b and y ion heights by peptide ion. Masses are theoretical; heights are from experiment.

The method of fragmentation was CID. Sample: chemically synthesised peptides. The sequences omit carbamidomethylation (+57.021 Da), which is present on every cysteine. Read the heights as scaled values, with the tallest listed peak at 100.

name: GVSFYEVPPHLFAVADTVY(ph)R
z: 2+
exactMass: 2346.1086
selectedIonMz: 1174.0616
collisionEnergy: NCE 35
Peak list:
418.1486 → 1 "y(2)"
554.2609 → 1 "b(5)"
618.2647 → 11 "y(4)"
683.3035 → 6 "b(6)"
686.3265 → 2 "y(11)²⁺"
687.3481 → 1 "b(12)²⁺"
733.2916 → 4 "y(5)"
734.8528 → 5 "y(12)²⁺"
782.3719 → 9 "b(7)"
783.3792 → 27 "y(13)²⁺"
804.3287 → 6 "y(6)"
807.9194 → 1 "b(15)²⁺"
832.9135 → 8 "y(14)²⁺"
879.4247 → 2 "b(8)"
897.4348 → 2 "y(15)²⁺"
903.3972 → 7 "y(7)"
915.9567 → 2 "b(17)²⁺"
974.4343 → 8 "y(8)"
978.9664 → 5 "y(16)²⁺"
1052.5006 → 4 "y(17)²⁺"
1087.0057 → 4 "b(19)²⁺"
1096.0166 → 8 "y(18)²⁺"
1113.5364 → 5 "b(10)"
1121.5027 → 12 "y(9)"
1145.5508 → 4 "y(19)²⁺"
1226.6205 → 6 "b(11)"
1234.5868 → 5 "y(10)"
1371.6456 → 16 "y(11)"
1373.6888 → 6 "b(12)"
1444.7260 → 5 "b(13)"
1468.6985 → 10 "y(12)"
1543.7944 → 7 "b(14)"
1565.7512 → 100 "y(13)"
1614.8315 → 2 "b(15)"
1664.8196 → 7 "y(14)"
1729.8584 → 8 "b(16)"
1929.9745 → 1 "b(18)"
END

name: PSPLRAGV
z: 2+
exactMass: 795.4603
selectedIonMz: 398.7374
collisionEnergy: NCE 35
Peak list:
185.0921 → 27 "b(2)"
282.1448 → 2 "b(3)"
306.6950 → 38 "y(6)²⁺"
340.1979 → 3 "b(7)²⁺"
515.3300 → 4 "y(5)"
551.3300 → 2 "b(5)"
612.3828 → 100 "y(6)"
END

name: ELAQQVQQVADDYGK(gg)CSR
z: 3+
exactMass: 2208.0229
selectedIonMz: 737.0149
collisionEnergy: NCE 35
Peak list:
243.1339 → 3 "b(2)"
262.1510 → 3 "y(2)"
314.1711 → 3 "b(3)"
332.6634 → 2 "y(4)²⁺"
361.1741 → 6 "y(5)²⁺"
422.1816 → 12 "y(3)"
442.2296 → 3 "b(4)"
442.7058 → 16 "y(6)²⁺"
500.2193 → 11 "y(7)²⁺"
557.7327 → 36 "y(8)²⁺"
570.2882 → 5 "b(5)"
593.2513 → 68 "y(9)²⁺"
642.7855 → 36 "y(10)²⁺"
664.3195 → 6 "y(4)"
669.3566 → 7 "b(6)"
706.8148 → 44 "y(11)²⁺"
721.3410 → 12 "y(5)"
770.8441 → 100 "y(12)²⁺"
797.4152 → 3 "b(7)"
820.3783 → 65 "y(13)²⁺"
884.4043 → 71 "y(6)"
894.4316 → 1 "b(15)²⁺"
925.4738 → 4 "b(8)"
948.4369 → 37 "y(15)²⁺"
983.9554 → 76 "y(16)²⁺"
999.4313 → 4 "y(7)"
1017.9629 → 2 "b(17)²⁺"
1024.5422 → 5 "b(9)"
1095.5793 → 2 "b(10)"
1114.4583 → 4 "y(8)"
1185.4954 → 5 "y(9)"
1210.6062 → 2 "b(11)"
1284.5637 → 1 "y(10)"
END